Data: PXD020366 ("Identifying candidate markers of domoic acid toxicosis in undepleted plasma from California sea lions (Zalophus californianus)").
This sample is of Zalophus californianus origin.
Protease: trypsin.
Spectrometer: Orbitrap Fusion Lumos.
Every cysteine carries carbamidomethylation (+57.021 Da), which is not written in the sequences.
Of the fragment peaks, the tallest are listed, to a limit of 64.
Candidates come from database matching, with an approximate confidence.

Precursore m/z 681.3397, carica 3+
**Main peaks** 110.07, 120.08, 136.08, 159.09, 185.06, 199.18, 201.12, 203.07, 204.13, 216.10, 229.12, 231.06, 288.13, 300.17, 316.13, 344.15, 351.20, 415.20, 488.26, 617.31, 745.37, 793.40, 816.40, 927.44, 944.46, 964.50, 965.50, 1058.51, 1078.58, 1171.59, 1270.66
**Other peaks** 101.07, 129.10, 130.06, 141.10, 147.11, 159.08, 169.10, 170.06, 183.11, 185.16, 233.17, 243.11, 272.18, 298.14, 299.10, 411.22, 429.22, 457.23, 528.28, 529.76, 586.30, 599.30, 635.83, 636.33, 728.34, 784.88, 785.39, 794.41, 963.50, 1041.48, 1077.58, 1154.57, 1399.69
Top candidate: DDLIWEVLNQAQEHFGK
Certainty: 99%
Cleavages seen: 15 of 16; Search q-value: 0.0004; Protein match: Inhibitor of carbonic anhydrase isoform X1 (LOC113916746, A0A6J2C7W4); Position in protein: 283-299; Organism: Zalophus californianus; Precursor neutral mass: 2040.997 Da
Peak annotations:
Imm-Q: 101.07
Imm-H: 110.07
Imm-F: 120.08
y1-18: 129.10
y1: 147.11
Imm-W: 159.09
int. DL-28: 201.12
a2: 203.07
y2: 204.13
int. DL: 229.12
b2: 231.06
int. NQ: 243.11
int. IW-28: 272.18
int. WE-28: 288.13
int. IW: 300.17
int. WE: 316.13
b3: 344.15
y3: 351.20
int. WEV: 415.20
int. IWE: 429.22
b4: 457.23
y4: 488.26
int. DLIW: 528.28
y9^2: 529.76
y10^2: 586.30
y5-18: 599.30
y5: 617.31
y11^2: 635.83
y11^2 13C: 636.33
y6-17: 728.34
y6: 745.37
y13-17^2: 784.88
y13-17^2 13C: 785.39
y13^2: 793.40
y7: 816.40
y8-17: 927.44
y8: 944.46
y9-17: 1041.48
y9: 1058.51
y10-17: 1154.57
y10: 1171.59
y11: 1270.66
y12: 1399.69